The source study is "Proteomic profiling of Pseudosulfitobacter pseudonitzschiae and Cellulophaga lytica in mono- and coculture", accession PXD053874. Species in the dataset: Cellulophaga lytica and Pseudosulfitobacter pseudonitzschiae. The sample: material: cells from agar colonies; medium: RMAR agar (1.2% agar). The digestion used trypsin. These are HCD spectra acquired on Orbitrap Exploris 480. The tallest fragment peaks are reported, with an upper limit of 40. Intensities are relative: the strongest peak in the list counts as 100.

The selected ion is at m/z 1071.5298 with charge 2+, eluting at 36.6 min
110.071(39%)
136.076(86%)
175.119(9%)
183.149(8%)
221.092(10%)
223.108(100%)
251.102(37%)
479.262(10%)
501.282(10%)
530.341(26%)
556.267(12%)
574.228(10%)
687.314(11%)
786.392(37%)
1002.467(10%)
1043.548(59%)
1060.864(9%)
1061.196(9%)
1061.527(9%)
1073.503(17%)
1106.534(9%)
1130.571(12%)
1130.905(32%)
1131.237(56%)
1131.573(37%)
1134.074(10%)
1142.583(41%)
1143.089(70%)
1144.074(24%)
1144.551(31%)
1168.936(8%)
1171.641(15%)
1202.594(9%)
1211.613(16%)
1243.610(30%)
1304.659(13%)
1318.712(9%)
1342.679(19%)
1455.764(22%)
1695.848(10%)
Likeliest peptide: AQMDGAILVVAATDGPMPQTR (fairly confident)
Formula: C90H152N26O30S2; Theoretical neutral mass: 2141.0609 Da; Precursor mass error: -7.4 ppm; Matched intensity: 21%; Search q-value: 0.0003; From protein: Elongation factor Tu (tuf, F0RA37); Location: 97-117; Organism: Cellulophaga lytica; Measured neutral mass: 2141.045 Da; Specificity: one end was not made by the enzyme
Peak annotations: y1 = 175.12; y4 = 501.28; b6 = 574.23; b7 = 687.31; y7 = 786.39; y9 = 1002.47; y10 = 1073.50; y11 = 1144.55; y12 = 1243.61; y13 = 1342.68; y14 = 1455.76